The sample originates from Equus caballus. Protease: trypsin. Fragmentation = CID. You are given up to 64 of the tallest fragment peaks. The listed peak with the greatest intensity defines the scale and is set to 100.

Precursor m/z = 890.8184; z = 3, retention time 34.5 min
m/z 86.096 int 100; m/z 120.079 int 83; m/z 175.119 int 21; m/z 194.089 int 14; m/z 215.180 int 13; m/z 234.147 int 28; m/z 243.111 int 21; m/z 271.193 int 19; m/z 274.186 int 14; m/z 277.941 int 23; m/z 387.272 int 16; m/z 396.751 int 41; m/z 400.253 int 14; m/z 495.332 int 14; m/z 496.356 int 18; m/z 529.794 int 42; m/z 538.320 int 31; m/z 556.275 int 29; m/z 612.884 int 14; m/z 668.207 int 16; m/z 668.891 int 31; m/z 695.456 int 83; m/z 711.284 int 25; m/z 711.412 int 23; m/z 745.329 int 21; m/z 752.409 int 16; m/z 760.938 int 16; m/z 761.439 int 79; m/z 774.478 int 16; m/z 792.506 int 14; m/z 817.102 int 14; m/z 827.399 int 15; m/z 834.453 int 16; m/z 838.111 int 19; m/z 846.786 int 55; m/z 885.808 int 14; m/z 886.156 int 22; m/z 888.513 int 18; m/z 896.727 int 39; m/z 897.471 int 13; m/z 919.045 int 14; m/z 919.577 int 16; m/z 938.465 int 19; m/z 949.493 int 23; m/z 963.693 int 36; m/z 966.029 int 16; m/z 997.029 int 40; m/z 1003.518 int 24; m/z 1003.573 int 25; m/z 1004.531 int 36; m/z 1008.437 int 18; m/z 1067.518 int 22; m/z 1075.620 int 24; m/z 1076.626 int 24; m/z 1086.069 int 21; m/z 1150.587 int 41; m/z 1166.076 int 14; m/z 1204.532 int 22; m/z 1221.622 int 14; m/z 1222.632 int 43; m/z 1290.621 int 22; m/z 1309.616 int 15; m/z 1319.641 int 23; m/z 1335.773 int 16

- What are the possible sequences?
  - RLLIQAPPGEFLNAFDDLC[+57.0215]LLVR	99%

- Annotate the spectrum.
  immonium L/I 86.096, immonium F 120.079, y1 175.119, y2 274.186, y3 387.272, b7^2+ 396.751, b4 496.356, b10-NH3^2+ 529.794, b10^2+ 538.320, b6 695.456, b14-NH3^2+ 752.409, b14^2+ 760.938, b7 792.506, b15^2+ 834.453, y7 888.513, b17^2+ 949.493, b18-H2O^2+ 997.029, y8 1003.518, b10 1075.620, b10 M+1 1076.626, b19^2+ 1086.069, y9 1150.587, y10 1221.622, b12 1335.773

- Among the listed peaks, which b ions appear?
  b4, b6, b7, b10, b12, b14, b15, b17 and b19.

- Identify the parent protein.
  F-actin-capping protein subunit alpha (LOC111773936, A0A3Q2HB92), residues 17 to 39.

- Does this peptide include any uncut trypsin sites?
  Count: 1. Location: after R1.

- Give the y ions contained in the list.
  y1, y2, y3, y7, y8, y9 and y10.